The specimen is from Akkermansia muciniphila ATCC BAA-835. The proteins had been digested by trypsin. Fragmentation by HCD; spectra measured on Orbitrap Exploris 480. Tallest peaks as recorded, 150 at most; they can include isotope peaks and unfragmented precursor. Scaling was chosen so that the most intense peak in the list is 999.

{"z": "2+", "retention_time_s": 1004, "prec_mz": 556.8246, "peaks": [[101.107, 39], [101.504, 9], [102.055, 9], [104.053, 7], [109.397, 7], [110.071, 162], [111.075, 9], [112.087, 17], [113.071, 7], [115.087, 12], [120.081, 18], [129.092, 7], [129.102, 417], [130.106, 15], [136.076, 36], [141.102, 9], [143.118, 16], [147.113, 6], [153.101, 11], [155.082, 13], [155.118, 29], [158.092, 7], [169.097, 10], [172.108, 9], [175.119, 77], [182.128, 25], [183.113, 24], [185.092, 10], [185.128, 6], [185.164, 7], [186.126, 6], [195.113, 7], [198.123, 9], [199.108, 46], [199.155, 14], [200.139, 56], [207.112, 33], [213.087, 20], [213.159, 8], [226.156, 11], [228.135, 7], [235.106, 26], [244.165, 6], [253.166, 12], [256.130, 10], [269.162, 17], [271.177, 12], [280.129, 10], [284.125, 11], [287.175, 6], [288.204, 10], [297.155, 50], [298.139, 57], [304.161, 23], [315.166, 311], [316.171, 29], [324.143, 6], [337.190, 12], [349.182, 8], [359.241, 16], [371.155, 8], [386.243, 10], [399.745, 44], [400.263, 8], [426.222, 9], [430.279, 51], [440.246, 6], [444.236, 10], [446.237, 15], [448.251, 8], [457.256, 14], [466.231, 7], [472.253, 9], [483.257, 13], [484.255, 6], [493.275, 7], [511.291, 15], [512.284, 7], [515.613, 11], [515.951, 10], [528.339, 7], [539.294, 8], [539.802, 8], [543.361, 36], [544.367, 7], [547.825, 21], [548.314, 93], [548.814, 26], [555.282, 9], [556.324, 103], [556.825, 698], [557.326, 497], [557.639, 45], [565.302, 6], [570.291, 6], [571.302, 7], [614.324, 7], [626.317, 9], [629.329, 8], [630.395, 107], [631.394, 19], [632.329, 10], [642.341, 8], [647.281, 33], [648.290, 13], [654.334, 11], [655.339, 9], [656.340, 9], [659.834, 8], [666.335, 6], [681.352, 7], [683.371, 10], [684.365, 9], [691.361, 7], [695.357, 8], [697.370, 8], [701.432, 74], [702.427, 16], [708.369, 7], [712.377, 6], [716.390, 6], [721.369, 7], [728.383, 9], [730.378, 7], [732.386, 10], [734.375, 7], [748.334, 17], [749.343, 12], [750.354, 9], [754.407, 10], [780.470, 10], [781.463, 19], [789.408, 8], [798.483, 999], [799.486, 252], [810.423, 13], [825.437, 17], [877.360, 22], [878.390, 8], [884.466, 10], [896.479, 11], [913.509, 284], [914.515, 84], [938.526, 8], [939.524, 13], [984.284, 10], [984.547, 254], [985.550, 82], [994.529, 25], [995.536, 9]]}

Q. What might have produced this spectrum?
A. KADPASIAAIR
Conf.: 99%
Alternatives: none in contention

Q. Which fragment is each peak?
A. {"101.11": "a1", "112.09": "imm. R-NH3", "141.10": "int(PA-CO)", "158.09": "y1-NH3", "169.10": "int(PA)", "175.12": "y1", "182.13": "b2-H2O", "183.11": "b2-NH3", "185.09": "int(DP-CO)", "185.13": "int(IA)", "200.14": "b2", "213.09": "int(DP)", "256.13": "int(PAS)", "271.18": "y2-NH3", "284.13": "int(ADP)", "288.20": "y2", "297.16": "b3-H2O", "298.14": "b3-NH3", "315.17": "b3", "316.17": "b3 iso1", "359.24": "y3", "371.16": "int(DPAS)", "399.75": "y8++", "430.28": "y4", "448.25": "y9-H2O++", "457.26": "y9++", "466.23": "b5-NH3", "483.26": "b5", "484.26": "b5 iso1", "511.29": "int(PASIAA)", "543.36": "y5", "544.37": "y5 iso1", "548.31": "precursor-NH3++", "548.81": "precursor-NH3++ iso1", "556.83": "precursor++", "557.33": "precursor++ iso1", "570.29": "b6", "630.40": "y6", "631.39": "y6 iso1", "683.37": "b7", "701.43": "y7", "754.41": "b8", "780.47": "y8-H2O", "781.46": "y8-NH3", "798.48": "y8", "799.49": "y8 iso1", "896.48": "y9-NH3", "913.51": "y9", "914.52": "y9 iso1", "938.53": "b10", "984.55": "y10", "985.55": "y10 iso1"}

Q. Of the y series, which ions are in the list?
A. y1, y2, y3, y4, y5, y6, y7, y8, y9 and y10.

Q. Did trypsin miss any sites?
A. 1 in total, after K1.

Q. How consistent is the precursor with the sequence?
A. The deviation from the calculated m/z of 556.8248 is -0.3 ppm.